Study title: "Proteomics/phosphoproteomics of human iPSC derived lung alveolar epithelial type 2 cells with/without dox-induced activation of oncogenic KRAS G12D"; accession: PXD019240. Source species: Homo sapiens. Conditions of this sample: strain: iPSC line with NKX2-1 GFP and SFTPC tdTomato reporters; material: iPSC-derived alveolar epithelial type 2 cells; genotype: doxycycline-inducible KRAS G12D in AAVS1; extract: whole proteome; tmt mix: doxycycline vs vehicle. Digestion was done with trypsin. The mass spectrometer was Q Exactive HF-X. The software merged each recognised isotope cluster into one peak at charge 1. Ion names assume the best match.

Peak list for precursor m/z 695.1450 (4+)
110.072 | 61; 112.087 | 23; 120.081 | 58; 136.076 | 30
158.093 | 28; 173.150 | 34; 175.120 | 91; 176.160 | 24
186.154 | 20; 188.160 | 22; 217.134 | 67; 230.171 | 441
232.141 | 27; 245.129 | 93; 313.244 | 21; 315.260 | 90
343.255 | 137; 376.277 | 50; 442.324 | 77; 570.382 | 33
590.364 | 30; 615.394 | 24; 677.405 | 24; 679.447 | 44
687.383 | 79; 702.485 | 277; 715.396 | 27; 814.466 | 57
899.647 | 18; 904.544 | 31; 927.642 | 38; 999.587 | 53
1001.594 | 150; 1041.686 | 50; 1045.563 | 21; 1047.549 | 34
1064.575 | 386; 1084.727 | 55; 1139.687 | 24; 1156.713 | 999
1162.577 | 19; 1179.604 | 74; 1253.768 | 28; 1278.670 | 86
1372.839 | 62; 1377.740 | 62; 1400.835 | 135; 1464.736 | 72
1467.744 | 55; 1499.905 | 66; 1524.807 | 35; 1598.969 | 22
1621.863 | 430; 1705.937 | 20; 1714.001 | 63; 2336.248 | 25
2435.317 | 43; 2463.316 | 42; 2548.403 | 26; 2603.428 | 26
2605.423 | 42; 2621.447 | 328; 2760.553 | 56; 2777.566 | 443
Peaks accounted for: 112.087 (imm(R-NH3)); 120.081 (imm(F)); 158.093 (y1-NH3); 175.120 (y1); 217.134 (int. PF-CO); 230.171 (intact tag); 232.141 (y2); 245.129 (int. PF); 315.260 (a1); 343.255 (b1); 442.324 (b2); 570.382 (b3); 702.485 (y4); 715.396 (int. QK[TMT6plex]ND); 899.647 (a4); 904.544 (y6); 927.642 (b4); 1041.686 (b5); 1047.549 (y7-NH3); 1064.575 (y7); 1139.687 (b6-NH3); 1156.713 (b6); 1162.577 (y8-NH3); 1179.604 (y8); 1253.768 (b7); 1278.670 (y9); 1372.839 (a8); 1377.740 (y10); 1400.835 (b8); 1499.905 (b9); 1524.807 (y11); 1598.969 (b10); 1621.863 (y12); 1714.001 (b11); 2336.248 (y16); 2435.317 (y17); 2777.566 (parent)
Leading candidate: [TMT6plex]-IVQK[TMT6plex]NDPFVVDC[Carbamidomethyl]SDK[TMT6plex]LGR
Conf.: 99%
Runners-up: n/a
PTMs: a TMT 6/10/11-plex tag on the N-terminus, a TMT 6/10/11-plex tag on K4, carbamidomethylation on C12 and a TMT 6/10/11-plex tag on K15; Formula: C114[13C]12H208N29[15N]3O35S; Share of listed intensity explained: 76%; Bond coverage: 15 of 17; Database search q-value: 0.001; Protein match: AT-rich interactive domain-containing protein 1A (ARID1A, O14497); Order not fixed by the main ion series: S13-D14, K15-L16